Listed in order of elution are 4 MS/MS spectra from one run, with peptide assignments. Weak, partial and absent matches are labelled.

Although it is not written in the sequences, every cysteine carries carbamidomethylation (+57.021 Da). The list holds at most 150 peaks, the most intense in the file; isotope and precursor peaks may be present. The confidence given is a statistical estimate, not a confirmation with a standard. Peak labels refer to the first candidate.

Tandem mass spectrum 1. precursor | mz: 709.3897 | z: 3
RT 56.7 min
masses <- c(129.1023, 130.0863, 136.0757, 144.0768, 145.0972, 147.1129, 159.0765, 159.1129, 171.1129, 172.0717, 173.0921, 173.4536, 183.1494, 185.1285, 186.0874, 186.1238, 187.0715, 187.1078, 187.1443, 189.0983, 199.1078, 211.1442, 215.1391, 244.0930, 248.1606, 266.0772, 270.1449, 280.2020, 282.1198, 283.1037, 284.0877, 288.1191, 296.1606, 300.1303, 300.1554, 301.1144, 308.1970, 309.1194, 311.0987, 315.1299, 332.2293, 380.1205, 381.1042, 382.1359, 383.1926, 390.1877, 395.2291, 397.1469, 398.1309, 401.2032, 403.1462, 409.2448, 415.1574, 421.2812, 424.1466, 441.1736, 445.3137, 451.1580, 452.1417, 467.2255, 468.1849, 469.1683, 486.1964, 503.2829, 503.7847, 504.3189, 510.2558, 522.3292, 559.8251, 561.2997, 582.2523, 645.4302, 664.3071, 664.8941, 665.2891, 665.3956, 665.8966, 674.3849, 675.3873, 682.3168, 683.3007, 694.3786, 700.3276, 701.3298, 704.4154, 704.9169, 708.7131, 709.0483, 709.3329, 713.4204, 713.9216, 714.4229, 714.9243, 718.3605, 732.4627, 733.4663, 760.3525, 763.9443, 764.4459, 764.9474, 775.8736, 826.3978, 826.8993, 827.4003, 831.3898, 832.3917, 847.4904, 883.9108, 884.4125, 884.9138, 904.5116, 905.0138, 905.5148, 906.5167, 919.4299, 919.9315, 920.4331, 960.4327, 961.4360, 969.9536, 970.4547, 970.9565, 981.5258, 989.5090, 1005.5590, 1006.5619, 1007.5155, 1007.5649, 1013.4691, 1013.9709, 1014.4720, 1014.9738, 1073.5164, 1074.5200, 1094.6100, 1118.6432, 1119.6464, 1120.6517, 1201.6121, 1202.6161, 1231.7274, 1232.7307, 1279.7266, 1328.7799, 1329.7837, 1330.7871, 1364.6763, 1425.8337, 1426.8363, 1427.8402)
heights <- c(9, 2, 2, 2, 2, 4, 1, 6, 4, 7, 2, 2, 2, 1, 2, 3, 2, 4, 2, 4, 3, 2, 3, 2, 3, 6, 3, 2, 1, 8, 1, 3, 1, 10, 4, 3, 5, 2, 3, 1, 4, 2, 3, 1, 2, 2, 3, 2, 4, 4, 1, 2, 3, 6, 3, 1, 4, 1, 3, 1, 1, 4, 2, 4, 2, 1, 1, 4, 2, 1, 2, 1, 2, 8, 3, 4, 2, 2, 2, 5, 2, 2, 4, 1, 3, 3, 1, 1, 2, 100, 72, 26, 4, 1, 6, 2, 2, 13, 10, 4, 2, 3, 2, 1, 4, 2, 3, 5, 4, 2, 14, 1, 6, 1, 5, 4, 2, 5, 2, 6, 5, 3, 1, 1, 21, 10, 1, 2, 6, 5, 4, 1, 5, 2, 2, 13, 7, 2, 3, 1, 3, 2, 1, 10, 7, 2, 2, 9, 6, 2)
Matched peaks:
ion	m/z
y1-H2O	129.1023
y1-NH3	130.0863
a2	144.0768
y1	147.1129
int. TG	159.0765
int. LG	171.1129
b2	172.0717
int. PI-CO	183.1494
int. AL	185.1285
int. GQ	186.0874
int. GK	186.1238
int. DA	187.0715
int. LT-CO	187.1443
int. TP	199.1078
int. PI	211.1442
int. LT	215.1391
int. QD	244.0930
b3-H2O	282.1198
b3-NH3	283.1037
int. TPP	296.1606
b3	300.1303
int. DAL	300.1554
int. GQD	301.1144
int. PPI	308.1970
int. QDA	315.1299
y3	332.2293
b4-H2O	397.1469
b4-NH3	398.1309
int. DALT	401.2032
int. LTPP	409.2448
b4	415.1574
int. PPII	421.2812
y4	445.3137
b5-H2O	468.1849
b5-NH3	469.1683
b5	486.1964
y10^2	503.2829
y10^2 isotope	503.7847
int. PPIIT	522.3292
y11^2	559.8251
b6-NH3	582.2523
y6	645.4302
y13^2	664.8941
y13^2 isotope	665.3956
y13^2 2nd isotope	665.8966
b7-H2O	682.3168
b7-NH3	683.3007
b7	700.3276
b7 isotope	701.3298
y14-H2O^2	704.4154
y14-H2O^2 isotope	704.9169
y14^2	713.4204
y14^2 isotope	713.9216
y14^2 2nd isotope	714.4229
y14^2 3rd isotope	714.9243
y7	732.4627
y7 isotope	733.4663
y15^2	763.9443
y15^2 isotope	764.4459
y15^2 2nd isotope	764.9474
y8	847.4904
y9	904.5116
y9 isotope	905.5148
y9 2nd isotope	906.5167
b10-H2O	989.5090
y10	1005.5590
y10 isotope	1006.5619
b10	1007.5155
y10 2nd isotope	1007.5649
y11	1118.6432
y11 isotope	1119.6464
y11 2nd isotope	1120.6517
y12	1231.7274
y12 isotope	1232.7307
y13	1328.7799
y13 isotope	1329.7837
y13 2nd isotope	1330.7871
y14	1425.8337
y14 isotope	1426.8363
y14 2nd isotope	1427.8402
Assignment: NGQDALTPPIITGDSSILGKK picked at isotope +1 [99%]
Chemical formula: C92H157N25O32; Bonds covered: 17 of 20; Protein match: Extracellular solute-binding protein, family 1 (SMUL_2868, A0AA86ANI4); Taxon: Sulfurospirillum multivorans

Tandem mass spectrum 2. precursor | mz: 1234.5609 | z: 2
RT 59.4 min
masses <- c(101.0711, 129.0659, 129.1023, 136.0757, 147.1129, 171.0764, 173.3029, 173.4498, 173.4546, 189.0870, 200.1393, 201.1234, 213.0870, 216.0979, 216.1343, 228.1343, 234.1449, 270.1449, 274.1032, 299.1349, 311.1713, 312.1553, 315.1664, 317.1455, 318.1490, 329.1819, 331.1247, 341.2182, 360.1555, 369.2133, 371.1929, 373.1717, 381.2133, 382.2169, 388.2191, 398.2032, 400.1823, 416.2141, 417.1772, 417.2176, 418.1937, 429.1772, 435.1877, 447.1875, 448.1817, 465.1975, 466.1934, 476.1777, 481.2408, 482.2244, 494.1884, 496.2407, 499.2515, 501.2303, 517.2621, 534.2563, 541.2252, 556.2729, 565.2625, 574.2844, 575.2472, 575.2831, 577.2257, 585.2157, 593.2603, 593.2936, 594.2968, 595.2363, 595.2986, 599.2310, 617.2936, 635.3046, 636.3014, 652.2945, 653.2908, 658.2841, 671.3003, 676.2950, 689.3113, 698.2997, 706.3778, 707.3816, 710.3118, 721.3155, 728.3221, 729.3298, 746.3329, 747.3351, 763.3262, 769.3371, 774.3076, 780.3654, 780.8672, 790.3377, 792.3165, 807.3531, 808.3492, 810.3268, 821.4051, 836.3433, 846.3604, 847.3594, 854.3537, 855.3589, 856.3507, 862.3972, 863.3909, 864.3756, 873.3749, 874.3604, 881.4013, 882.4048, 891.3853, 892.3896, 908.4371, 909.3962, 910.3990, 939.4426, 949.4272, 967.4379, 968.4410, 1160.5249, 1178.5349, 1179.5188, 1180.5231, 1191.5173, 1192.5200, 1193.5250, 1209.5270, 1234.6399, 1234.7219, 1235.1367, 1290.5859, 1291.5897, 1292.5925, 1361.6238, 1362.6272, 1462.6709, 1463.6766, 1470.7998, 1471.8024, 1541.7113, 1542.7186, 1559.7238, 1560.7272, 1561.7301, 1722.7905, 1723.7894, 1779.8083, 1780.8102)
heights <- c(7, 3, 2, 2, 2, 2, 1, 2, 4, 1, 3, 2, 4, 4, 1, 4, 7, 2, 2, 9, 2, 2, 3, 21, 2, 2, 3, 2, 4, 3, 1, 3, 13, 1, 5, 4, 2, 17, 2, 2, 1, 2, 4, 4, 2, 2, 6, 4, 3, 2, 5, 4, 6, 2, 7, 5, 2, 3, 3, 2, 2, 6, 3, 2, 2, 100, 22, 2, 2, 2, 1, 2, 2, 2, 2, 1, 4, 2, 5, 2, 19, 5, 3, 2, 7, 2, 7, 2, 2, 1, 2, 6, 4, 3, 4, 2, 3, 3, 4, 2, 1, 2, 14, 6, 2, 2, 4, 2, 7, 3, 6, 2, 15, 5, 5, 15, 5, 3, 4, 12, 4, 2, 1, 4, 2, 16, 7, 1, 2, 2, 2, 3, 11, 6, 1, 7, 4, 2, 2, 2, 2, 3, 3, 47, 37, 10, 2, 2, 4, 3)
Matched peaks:
ion	m/z
imm(Q)	101.0711
y1-H2O	129.1023
imm(Y)	136.0757
y1	147.1129
b2-H2O	171.0764
b2	189.0870
int. QV-CO	200.1393
int. VT	201.1234
int. PD	213.0870
int. SQ	216.0979
y2-H2O	216.1343
int. QV	228.1343
y2	234.1449
int. PTA	270.1449
int. TGD	274.1032
b3-H2O	299.1349
int. QVT-H2O	311.1713
int. SQV	315.1664
b3	317.1455
b3 isotope	318.1490
int. QVT	329.1819
int. TGDG	331.1247
int. PDF	360.1555
int. PTAV	369.2133
int. VTGD	373.1717
y3	381.2133
y3 isotope	382.2169
a4	388.2191
b4-H2O	398.2032
b4	416.2141
b4 isotope	417.2176
int. PDFS	447.1875
y4	496.2407
b5-H2O	499.2515
b5	517.2621
b6-H2O	556.2729
b6	574.2844
y5-H2O	575.2831
y5	593.2936
y5 isotope	594.2968
y5 2nd isotope	595.2986
b7-H2O	671.3003
b7	689.3113
y6	706.3778
y6 isotope	707.3816
b8-H2O	728.3221
b8-H2O isotope	729.3298
b8	746.3329
b8 isotope	747.3351
y15^2	780.3654
y15^2 isotope	780.8672
y7	821.4051
y17-H2O^2	881.4013
b9-H2O	891.3853
b9-H2O isotope	892.3896
y8	908.4371
b9	909.3962
b9 isotope	910.3990
b12-H2O	1160.5249
b12	1178.5349
y11	1191.5173
y11 isotope	1192.5200
y11 2nd isotope	1193.5250
y12	1290.5859
y12 isotope	1291.5897
y12 2nd isotope	1292.5925
y13	1361.6238
y13 isotope	1362.6272
y14	1462.6709
y14 isotope	1463.6766
y15-H2O	1541.7113
y15-H2O isotope	1542.7186
y15	1559.7238
y15 isotope	1560.7272
y15 2nd isotope	1561.7301
y16	1722.7905
y16 isotope	1723.7894
y17	1779.8083
y17 isotope	1780.8102
Assignment: TSQVTGDGYPTAVN(-17.03)GESDIPDFSK [70%]

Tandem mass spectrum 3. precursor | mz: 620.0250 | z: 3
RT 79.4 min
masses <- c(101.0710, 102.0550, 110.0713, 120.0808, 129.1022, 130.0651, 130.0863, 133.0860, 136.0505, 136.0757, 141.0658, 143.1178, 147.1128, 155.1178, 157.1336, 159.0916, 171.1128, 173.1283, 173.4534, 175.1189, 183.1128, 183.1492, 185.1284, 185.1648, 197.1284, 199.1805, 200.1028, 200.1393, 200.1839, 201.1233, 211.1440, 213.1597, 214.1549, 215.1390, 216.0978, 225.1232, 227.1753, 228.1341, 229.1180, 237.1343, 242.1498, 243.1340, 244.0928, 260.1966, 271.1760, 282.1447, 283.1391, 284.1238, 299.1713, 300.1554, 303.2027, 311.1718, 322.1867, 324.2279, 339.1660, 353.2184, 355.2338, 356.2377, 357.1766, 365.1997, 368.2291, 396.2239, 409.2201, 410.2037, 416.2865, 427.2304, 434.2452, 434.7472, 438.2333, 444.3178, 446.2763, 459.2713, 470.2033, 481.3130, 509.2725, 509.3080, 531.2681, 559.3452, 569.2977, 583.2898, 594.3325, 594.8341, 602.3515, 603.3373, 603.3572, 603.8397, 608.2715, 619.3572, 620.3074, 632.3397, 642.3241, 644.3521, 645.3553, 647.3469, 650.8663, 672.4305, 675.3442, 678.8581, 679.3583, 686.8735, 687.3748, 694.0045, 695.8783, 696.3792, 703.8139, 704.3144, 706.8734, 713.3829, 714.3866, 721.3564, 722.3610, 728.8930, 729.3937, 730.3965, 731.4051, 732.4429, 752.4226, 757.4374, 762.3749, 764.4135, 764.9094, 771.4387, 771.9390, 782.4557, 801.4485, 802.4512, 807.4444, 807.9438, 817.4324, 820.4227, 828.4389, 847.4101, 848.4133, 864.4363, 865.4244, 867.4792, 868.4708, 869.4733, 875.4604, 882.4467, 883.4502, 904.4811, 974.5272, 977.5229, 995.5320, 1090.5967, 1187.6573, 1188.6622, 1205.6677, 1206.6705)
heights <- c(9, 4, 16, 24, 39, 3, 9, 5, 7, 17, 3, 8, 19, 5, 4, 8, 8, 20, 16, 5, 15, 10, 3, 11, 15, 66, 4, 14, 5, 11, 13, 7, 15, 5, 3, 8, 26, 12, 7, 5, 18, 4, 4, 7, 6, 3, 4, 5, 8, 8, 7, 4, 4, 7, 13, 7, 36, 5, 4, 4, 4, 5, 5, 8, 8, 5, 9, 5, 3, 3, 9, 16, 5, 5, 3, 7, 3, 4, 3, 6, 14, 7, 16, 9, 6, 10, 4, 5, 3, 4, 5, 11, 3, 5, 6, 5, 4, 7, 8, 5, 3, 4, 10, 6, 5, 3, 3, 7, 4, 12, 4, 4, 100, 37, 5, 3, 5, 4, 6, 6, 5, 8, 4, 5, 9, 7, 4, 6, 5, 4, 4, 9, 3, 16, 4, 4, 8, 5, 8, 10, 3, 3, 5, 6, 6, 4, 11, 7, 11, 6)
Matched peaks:
ion	m/z
imm(Q)	101.0710
imm(H)	110.0713
y1-H2O	129.1022
y1-NH3	130.0863
y1	147.1128
imm(W)	159.0916
a2	199.1805
a2 isotope	200.1839
b2	227.1753
int. LGG	228.1341
y2	260.1966
int. GGAP	283.1391
int. PAD	284.1238
int. QLG	299.1713
int. PLL	324.2279
b3	355.2338
b3 isotope	356.2377
y6^2	365.1997
y3	446.2763
int. PADW	470.2033
int. PADWL	583.2898
y10-H2O^2	594.3325
y10-H2O^2 isotope	594.8341
y10^2	603.3373
y10^2 isotope	603.8397
y5	632.3397
y13-H2O^2	686.8735
y13-H2O^2 isotope	687.3748
y13^2	695.8783
y13^2 isotope	696.3792
y6	729.3937
y6 isotope	730.3965
y6 2nd isotope	731.4051
b8-H2O	732.4429
y14^2	752.4226
y15-H2O^2	807.4444
y15-H2O^2 isotope	807.9438
y7-H2O	864.4363
y7-NH3	865.4244
y7	882.4467
y7 isotope	883.4502
y8-H2O	977.5229
y8	995.5320
y9-H2O	1090.5967
y10-H2O	1187.6573
y10-H2O isotope	1188.6622
y10	1205.6677
y10 isotope	1206.6705
Assignment: IIQLGGAPLLH(+15.99)PADWLK [90%]
Chemical formula: C88H140N22O22; Precursor error: +1.0 ppm; Bonds covered: 11 of 16; Protein match: Ferritin-like protein (SMUL_1347, A0AA86DXX3); Taxon: Sulfurospirillum multivorans

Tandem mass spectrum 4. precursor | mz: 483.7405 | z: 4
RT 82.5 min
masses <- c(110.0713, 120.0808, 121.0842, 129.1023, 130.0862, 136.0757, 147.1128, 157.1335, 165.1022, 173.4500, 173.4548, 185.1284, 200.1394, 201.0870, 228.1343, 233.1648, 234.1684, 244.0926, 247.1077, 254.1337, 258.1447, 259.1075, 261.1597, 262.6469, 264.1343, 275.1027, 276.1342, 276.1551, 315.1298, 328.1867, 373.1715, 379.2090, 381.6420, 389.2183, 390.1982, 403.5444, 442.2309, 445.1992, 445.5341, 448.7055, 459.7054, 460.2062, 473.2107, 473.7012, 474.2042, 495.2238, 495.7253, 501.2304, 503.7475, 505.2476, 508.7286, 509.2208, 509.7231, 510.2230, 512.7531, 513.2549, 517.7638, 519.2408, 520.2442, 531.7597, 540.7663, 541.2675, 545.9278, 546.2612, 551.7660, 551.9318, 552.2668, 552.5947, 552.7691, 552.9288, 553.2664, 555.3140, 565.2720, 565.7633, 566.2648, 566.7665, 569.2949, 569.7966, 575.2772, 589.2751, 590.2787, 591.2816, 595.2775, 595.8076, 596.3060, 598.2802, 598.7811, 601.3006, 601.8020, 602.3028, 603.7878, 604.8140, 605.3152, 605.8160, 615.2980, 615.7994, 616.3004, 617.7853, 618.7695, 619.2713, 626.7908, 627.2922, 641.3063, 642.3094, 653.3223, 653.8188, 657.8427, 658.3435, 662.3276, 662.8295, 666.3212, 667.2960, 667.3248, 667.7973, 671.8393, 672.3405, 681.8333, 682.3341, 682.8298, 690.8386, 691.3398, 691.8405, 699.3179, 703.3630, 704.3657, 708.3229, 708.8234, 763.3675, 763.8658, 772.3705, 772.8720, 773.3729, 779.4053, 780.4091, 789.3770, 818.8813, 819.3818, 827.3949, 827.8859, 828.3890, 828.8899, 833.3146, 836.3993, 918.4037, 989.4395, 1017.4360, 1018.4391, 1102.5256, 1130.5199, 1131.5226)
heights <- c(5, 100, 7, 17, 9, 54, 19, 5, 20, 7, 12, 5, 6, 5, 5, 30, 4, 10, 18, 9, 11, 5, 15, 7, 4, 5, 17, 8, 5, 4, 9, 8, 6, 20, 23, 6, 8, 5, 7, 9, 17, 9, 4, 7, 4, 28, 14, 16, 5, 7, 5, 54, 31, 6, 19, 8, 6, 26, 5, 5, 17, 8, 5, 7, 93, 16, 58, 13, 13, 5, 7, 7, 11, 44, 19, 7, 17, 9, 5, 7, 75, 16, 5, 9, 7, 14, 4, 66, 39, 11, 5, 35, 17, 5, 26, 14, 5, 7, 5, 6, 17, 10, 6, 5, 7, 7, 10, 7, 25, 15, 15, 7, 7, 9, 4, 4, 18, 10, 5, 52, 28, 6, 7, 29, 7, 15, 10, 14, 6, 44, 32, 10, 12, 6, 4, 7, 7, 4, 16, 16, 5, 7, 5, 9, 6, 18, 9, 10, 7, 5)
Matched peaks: none made
Assignment: no confident match

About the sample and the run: Species listed for the study: Sulfurospirillum multivorans and Sulfurospirillum cavolei NBRC 109482. Conditions of this sample: material: cells; extract: crude extract, short SDS gel cleanup. The digest was prepared with trypsin. Instrument and fragmentation method: Orbitrap Fusion, HCD.